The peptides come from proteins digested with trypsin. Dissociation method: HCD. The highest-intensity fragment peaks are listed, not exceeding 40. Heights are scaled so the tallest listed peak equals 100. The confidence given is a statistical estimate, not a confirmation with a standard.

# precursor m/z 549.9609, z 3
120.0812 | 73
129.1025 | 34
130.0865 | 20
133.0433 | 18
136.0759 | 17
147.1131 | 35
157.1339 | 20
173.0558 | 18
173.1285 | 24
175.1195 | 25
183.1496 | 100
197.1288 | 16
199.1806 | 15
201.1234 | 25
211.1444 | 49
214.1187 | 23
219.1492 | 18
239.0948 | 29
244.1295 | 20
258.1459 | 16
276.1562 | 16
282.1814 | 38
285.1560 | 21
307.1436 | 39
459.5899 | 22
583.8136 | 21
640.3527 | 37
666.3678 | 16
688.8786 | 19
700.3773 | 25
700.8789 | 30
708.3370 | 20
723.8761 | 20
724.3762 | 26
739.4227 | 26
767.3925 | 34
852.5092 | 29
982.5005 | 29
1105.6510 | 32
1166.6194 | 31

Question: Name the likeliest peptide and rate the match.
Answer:
1. DGVPIAIDNQHVIEK	99%

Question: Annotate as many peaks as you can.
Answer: 129.1025 [y1-H2O], 130.0865 [y1-NH3], 147.1131 [y1], 173.0558 [b2], 244.1295 [a3], 258.1459 [y2-H2O], 276.1562 [y2], 282.1814 [internal-PIA], 459.5899 [y12^3], 583.8136 [y10^2], 640.3527 [y11^2], 688.8786 [y12^2], 982.5005 [y8], 1166.6194 [y10]